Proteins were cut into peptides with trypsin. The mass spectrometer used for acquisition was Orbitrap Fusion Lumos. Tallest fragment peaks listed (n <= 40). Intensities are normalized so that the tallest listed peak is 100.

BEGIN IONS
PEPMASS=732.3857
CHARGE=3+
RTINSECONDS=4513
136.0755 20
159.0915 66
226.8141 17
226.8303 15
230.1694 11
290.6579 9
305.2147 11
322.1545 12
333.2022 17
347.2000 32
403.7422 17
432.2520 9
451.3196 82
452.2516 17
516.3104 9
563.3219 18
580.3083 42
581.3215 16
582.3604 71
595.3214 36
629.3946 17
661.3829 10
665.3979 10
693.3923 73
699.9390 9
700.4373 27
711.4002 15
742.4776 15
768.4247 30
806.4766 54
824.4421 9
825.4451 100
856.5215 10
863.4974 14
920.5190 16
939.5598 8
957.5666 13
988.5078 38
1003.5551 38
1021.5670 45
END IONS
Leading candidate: (tmtpro)-M(ox)QLIGGTWYGGEMK(tmtpro)
ID confidence: 0.99
Formula: C86[13C]14H157N19[15N]4O27S2
Calculated mass: 2194.1412 Da
Error: -2.7 ppm
Matched intensity: 78%
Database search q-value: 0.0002
Neutral mass: 2194.135 Da
Stretches of unproven order: none
Peaks accounted for: 136.0755 (imm(Y)), 159.0915 (imm(W)), 305.2147 (cleaved tag), 347.2000 (y3-18^2+), 451.3196 (y1), 452.2516 (b1), 516.3104 (b2-64), 580.3083 (b2), 582.3604 (y2), 629.3946 (b3-64), 665.3979 (a3), 693.3923 (b3), 711.4002 (y3), 742.4776 (b4-64), 768.4247 (y4), 806.4766 (b4), 825.4451 (y5), 856.5215 (b6-64), 863.4974 (b5), 920.5190 (b6), 957.5666 (b7-64), 988.5078 (y6), 1003.5551 (b7-18), 1021.5670 (b7)